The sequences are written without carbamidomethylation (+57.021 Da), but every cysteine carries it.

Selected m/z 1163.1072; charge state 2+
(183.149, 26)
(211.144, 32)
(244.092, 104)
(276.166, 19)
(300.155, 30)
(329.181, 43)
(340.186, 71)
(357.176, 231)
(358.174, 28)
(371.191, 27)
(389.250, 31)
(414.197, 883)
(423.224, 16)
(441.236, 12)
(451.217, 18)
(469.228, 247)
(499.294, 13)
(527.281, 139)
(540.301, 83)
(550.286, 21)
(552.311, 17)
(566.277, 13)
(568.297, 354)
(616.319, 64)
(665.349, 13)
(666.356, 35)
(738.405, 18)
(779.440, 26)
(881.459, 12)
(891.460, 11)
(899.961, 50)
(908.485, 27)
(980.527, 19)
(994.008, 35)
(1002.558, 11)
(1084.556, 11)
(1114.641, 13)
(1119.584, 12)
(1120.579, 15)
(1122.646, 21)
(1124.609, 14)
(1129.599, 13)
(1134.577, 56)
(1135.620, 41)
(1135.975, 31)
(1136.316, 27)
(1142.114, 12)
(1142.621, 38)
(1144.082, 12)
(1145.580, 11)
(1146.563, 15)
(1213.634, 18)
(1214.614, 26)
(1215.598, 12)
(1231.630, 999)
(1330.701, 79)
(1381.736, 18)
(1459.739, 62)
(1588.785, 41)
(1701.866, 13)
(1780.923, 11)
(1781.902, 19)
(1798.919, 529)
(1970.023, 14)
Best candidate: [+43.0058]-AELGIPLEEVPPEEINYLTR - 99%
Modified residues: carbamylation on the N-terminus
Chemical formula: C104H165N25O35
Theoretical neutral mass: 2324.1900 Da
Precursor mass error: +4.2 ppm
Protein match: Isopentenyl-diphosphate Delta-isomerase 1 (IDI1, Q13907)
Observed mass: 2324.200 Da
Fragment ions: 276.166 [y2] | 389.250 [y3] | 552.311 [y4] | 666.356 [y5] | 779.440 [y6] | 908.485 [y7] | 1134.577 [y9] | 1231.630 [y10] | 616.319 [y10^2] | 1330.701 [y11] | 1459.739 [y12] | 1588.785 [y13] | 1701.866 [y14] | 1798.919 [y15] | 899.961 [y15^2] | 244.092 [b2] | 357.176 [b3] | 414.197 [b4] | 527.281 [b5] | 891.460 [y7-17] | 1214.614 [y10-17] | 1780.923 [y15-18] | 1781.902 [y15-17] | 329.181 [a3] | 183.149 [int. IP-28] | 211.144 [int. IP] | 300.155 [int. ELG] | 340.186 [int. PLE] | 423.224 [int. EVPP] | 469.228 [int. PLEE] | 566.277 [int. PPEEI] | 568.297 [int. PLEEV] | 665.349 [int. PLEEVP]

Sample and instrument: The sample is from Homo sapiens. Experimental condition: strain: BT-474; material: cultured breast cancer cells; extract: full proteome, hydrophilic strong anion exchange fractionation; fraction: 23. Protease: trypsin. Fragmentation | HCD.